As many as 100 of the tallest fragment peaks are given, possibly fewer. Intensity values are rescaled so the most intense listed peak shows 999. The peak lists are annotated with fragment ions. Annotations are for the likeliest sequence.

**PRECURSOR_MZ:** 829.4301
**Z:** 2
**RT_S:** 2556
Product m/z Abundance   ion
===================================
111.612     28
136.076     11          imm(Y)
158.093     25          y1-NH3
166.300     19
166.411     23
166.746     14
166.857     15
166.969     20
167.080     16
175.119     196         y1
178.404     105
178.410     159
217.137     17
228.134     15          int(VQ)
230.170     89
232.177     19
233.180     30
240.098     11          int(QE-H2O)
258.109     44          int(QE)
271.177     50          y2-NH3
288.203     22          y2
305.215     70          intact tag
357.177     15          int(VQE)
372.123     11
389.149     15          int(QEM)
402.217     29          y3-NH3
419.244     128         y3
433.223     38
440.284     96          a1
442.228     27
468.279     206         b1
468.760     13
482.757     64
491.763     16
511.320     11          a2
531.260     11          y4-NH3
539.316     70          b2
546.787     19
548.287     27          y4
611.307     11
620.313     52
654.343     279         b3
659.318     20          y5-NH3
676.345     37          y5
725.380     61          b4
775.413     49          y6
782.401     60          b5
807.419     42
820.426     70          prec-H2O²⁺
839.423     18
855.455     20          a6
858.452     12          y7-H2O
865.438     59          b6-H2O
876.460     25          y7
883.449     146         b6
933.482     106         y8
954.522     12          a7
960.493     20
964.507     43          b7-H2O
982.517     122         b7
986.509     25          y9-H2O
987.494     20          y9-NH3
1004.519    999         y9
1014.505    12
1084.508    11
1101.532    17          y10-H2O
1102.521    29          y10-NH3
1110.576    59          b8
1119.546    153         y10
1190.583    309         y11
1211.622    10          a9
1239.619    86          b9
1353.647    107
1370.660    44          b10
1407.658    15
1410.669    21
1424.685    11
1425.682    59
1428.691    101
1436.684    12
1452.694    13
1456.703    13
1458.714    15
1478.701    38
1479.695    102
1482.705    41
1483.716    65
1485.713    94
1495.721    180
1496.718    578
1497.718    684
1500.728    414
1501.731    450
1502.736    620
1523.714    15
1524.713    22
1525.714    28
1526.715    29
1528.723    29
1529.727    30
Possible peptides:
* [TMTpro]-YADAGTVQEMLR (prob. 99%)
Share of listed intensity explained: 46%
Bond coverage: 11 of 11
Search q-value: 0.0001
From protein: Conserved oligomeric Golgi complex subunit 1 (COG1, Q8WTW3)
Residues: 560-571
Protein's organism: Homo sapiens
Order taken from the database: none

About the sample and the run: In terms of species, the sample is from Homo sapiens. Peptides were generated by digestion with trypsin. MS instrument: Orbitrap Fusion Lumos | fragmentation: HCD.